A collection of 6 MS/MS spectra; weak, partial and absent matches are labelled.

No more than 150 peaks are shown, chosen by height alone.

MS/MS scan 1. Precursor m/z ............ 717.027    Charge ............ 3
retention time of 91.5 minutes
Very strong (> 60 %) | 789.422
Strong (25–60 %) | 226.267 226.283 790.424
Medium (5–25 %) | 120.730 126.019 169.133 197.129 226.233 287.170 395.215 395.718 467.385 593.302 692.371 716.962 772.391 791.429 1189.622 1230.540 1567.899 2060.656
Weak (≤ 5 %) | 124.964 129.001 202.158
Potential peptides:
* GTGVFGNQAQETGIPVEVW(+3.99)R 0.35
Interpreted peaks: 169.133: int(PV-28), 197.129: int(PV), 395.215: y6^2, 395.718: y6^2+i, 593.302: y4, 692.371: y5, 772.391: y6-17, 789.422: y6, 790.424: y6+i, 791.429: y6+2i, 1189.622: y10, 1230.540: b13-17

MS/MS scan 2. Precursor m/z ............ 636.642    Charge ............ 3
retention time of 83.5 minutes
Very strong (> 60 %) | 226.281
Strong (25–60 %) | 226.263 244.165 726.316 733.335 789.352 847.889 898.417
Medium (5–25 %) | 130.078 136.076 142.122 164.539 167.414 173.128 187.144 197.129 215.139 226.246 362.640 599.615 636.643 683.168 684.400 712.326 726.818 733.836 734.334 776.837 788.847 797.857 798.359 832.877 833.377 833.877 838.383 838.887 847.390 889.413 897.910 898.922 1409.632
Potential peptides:
* LTVEGFSNPPLEEVNPK with a potassium ion in place of a proton (+37.956 Da); the site is not settled 0.40
Interpreted peaks: 187.144: a2, 197.129: b2-18, 215.139: b2, 244.165: y2, 636.643: prec^3, 733.335: y13^2, 733.836: y13^2+i, 734.334: y13^2+2i, 788.847: y14-18^2, 789.352: y14-17^2, 797.857: y14^2, 798.359: y14^2+i, 838.383: y15-18^2, 838.887: y15-17^2, 847.390: y15^2, 847.889: y15^2+i, 889.413: y16-17^2, 897.910: y16^2

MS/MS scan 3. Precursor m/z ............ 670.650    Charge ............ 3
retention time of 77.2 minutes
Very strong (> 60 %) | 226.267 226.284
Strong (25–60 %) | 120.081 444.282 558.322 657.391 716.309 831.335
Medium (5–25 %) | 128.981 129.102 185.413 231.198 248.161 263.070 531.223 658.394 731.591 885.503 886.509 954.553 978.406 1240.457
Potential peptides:
* KVEEDDN(+0.98)FM(+15.99)DLVNPVTK 0.98
From protein: glutamate--tRNA ligase (CHLRE_11g467547v5, A8JF35)
Taxon: Chlamydomonas reinhardtii
Interpreted peaks: 120.081: imm(F), 129.102: y1-18, 248.161: y2, 263.070: int(M(+15.99)D), 444.282: y4, 558.322: y5, 657.391: y6, 658.394: y6+i, 716.309: b6, 831.335: b7, 885.503: y8, 886.509: y8+i, 978.406: b8, 1240.457: b10

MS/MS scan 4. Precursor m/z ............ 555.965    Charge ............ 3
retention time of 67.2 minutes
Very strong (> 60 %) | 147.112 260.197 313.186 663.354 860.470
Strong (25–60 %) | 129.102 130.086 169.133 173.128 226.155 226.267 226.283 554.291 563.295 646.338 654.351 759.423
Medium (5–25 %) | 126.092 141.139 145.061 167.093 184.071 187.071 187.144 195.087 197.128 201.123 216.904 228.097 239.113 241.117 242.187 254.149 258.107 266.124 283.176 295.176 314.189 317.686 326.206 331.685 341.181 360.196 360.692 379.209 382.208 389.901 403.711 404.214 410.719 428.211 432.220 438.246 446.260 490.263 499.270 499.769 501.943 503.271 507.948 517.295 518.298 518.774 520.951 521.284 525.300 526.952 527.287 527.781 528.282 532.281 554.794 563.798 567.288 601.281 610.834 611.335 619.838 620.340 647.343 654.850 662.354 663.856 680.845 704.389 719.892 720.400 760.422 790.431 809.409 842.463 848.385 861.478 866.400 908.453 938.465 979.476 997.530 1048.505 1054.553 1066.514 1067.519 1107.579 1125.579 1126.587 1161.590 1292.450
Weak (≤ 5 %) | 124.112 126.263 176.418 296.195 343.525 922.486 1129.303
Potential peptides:
* SGT(-18.01)LSLAGHTIEAGEIK 0.60
* SGTLS(-18.01)LAGHTIEAGEIK 0.20
* S(-18.01)GTLSLAGHTIEAGEIK 0.05
The doubt is over which residue is modified.
From protein: isoleucine--tRNA ligase (CHLRE_16g651750v5, A8J9F3)
Taxon: Chlamydomonas reinhardtii
Interpreted peaks for the leading candidate: 129.102: y1-18, 130.086: y1-17, 145.061: b2, 147.112: y1, 167.093: int(GH-28), 169.133: int(T(-18.01)L-28), 173.128: int(LS-28), 187.071: int(GE), 195.087: int(GH), 197.128: int(T(-18.01)L), 201.123: int(LS), 228.097: b3, 239.113: int(HT), 242.187: y2-18, 254.149: int(GT(-18.01)L), 258.107: int(EAG), 260.197: y2, 266.124: int(AGH), 313.186: a4, 314.189: a4+i, 341.181: b4, 379.209: int(LAGH), 403.711: b9^2, 404.214: b9^2+i, 428.211: b5, 446.260: y4, 490.263: y9-18^2, 499.270: y9^2, 499.769: y9^2+i, 507.948: y15^3, 517.295: y5, 518.298: y5+i, 518.774: y10-18^2, 526.952: y16^3, 527.287: y16^3+i, 527.781: y10^2, 528.282: y10^2+i, 554.291: y11-18^2, 554.794: y11-18^2+i, 563.295: y11^2, 563.798: y11^2+i, 610.834: y12-18^2, 611.335: y12-18^2+i, 619.838: y12^2, 620.340: y12^2+i, 646.338: y6, 647.343: y6+i, 654.351: y13-18^2, 654.850: y13-18^2+i, 663.354: y13^2, 663.856: y13^2+i, 719.892: y14^2, 720.400: y14^2+i, 759.423: y7, 760.422: y7+i, 842.463: y8-18, 860.470: y8, 861.478: y8+i, 997.530: y9, 1054.553: y10, 1107.579: y11-18, 1125.579: y11, 1126.587: y11+i

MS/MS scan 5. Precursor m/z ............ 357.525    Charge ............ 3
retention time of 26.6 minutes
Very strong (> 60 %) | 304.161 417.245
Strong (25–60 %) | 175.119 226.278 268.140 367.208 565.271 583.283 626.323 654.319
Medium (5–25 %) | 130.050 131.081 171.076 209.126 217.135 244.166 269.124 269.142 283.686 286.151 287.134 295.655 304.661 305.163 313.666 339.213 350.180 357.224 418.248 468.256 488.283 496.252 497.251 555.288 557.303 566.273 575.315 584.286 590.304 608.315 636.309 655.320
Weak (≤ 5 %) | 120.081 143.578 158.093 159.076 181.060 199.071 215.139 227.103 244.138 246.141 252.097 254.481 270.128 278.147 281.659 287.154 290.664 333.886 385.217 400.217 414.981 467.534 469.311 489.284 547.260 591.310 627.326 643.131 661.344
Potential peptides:
* ERVE(-18.01)SAIER 0.80
* ERVES(-18.01)AIER 0.10
The doubt is over which residue is modified.
From protein: Iron-sulfur cluster biosynthesis family (CHLRE_07g338350v5, A0A2K3DKE5)
Taxon: Chlamydomonas reinhardtii
Interpreted peaks for the leading candidate: 131.081: int(SA-28), 143.578: b2^2, 158.093: y1-17, 159.076: int(SA), 171.076: int(E(-18.01)S-28), 175.119: y1, 181.060: int(E(-18.01)S-18), 199.071: int(E(-18.01)S), 209.126: y3^2, 268.140: b2-18, 269.124: b2-17, 269.142: b2-18+i, 270.128: b2-17+i, 286.151: b2, 287.134: y2-17, 287.154: b2+i, 304.161: y2, 305.163: y2+i, 367.208: b3-18, 385.217: b3, 400.217: y3-17, 417.245: y3, 418.248: y3+i, 468.256: a4, 488.283: y4, 489.284: y4+i, 496.252: b4, 497.251: b4+i, 555.288: a5, 557.303: y5-18, 565.271: b5-18, 566.273: b5-18+i, 575.315: y5, 583.283: b5, 584.286: b5+i, 626.323: a6, 627.326: a6+i, 636.309: b6-18, 654.319: b6, 655.320: b6+i

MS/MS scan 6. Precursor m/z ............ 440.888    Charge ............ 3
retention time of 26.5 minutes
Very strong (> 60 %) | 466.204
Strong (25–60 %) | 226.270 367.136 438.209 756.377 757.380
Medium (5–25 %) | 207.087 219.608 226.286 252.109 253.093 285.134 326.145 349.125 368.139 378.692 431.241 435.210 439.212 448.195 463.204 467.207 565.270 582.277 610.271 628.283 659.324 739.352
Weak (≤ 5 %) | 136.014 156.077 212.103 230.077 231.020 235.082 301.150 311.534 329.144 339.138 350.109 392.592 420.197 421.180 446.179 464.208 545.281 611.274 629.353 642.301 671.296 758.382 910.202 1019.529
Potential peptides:
* HNN(+0.98)VVPNNHFK 0.85
* HN(+0.98)NVVPNNHFK 0.15
The doubt is over which residue is modified.
From protein: 60S ribosomal protein L13 (CHLRE_14g630100v5, A8IUV7)
Taxon: Chlamydomonas reinhardtii
Interpreted peaks for the leading candidate: 212.103: int(PN), 230.077: int(NN(+0.98)), 235.082: b2-17, 252.109: b2, 285.134: int(HF), 326.145: int(PNN), 329.144: int(NN(+0.98)V), 339.138: a3, 349.125: b3-18, 350.109: b3-17, 367.136: b3, 368.139: b3+i, 378.692: y6^2, 431.241: y3, 435.210: prec-17^3, 438.209: a4, 439.212: a4+i, 448.195: b4-18, 463.204: int(PNNH), 464.208: int(PNNH)+i, 466.204: b4, 467.207: b4+i, 545.281: y4, 565.270: b5, 610.271: int(PNNHF), 611.274: int(PNNHF)+i, 642.301: y5-17, 659.324: y5, 739.352: y6-17, 756.377: y6, 757.380: y6+i, 758.382: y6+2i

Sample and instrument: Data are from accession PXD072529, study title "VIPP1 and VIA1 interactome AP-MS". Species listed for the study: Synechocystis sp. PCC 6803 and Chlamydomonas reinhardtii. Digitonin lysis, anti-VIPP1 (Protein A Dynabeads) or anti-FLAG M2 immunoprecipitation, SDS-PAGE, in-gel reduction, alkylation and trypsin digestion; nano-LC C18 with Orbitrap Exploris 480 FAIMS DDA or Orbitrap Astral DIA. Sample conditions: extract: co-immunoprecipitation eluate, in-gel trypsin digest. The proteins underwent trypsin digestion. Fragmentation was carried out by HCD.